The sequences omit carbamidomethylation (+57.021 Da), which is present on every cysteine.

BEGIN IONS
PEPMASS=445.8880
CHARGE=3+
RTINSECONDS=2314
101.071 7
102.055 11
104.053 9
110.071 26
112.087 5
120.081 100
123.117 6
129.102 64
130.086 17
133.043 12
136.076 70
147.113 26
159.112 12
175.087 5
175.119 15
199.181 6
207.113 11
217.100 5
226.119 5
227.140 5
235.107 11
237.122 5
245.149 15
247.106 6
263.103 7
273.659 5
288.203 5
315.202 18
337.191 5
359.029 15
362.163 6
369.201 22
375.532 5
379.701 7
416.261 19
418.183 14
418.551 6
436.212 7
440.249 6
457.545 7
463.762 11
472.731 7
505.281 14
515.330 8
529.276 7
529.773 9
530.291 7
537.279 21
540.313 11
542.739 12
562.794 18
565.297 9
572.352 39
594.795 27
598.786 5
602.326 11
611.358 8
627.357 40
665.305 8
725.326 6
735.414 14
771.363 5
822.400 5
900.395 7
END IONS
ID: FDM(+15.99)GNKPNLQR
Confidence: high, 99%
Chemical formula: C56H90N18O18S; Precursor mass error: +1.5 ppm; Share of listed intensity explained: 33%; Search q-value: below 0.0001; Neutral mass: 1334.642 Da; Residues whose order the peaks leave open: G4-K6, P7-N8, L9-Q10
Explained peaks: {"120.08": "F immonium", "627.36": "y5", "594.80": "y10++", "537.28": "y9++", "416.26": "y3", "562.79": "y10-CH4SO++", "175.12": "y1", "505.28": "y9-CH4SO++", "463.76": "y8++", "235.11": "a2", "104.05": "M immonium", "101.07": "Q immonium", "263.10": "b2", "112.09": "R-NH3 immonium"}
Probable co-eluting peptide: KPGSIGACSYPAK, charge 3, m/z 445.90; its peaks: y1 147.11, y3 315.20, b6 540.31, y5 565.30, y6 725.33

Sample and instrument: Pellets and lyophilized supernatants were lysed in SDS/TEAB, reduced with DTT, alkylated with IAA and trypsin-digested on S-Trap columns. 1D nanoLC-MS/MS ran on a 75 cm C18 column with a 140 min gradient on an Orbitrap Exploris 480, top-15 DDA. The proteins had been digested by trypsin. Instrument: Orbitrap Exploris 480 (fragmentation by HCD).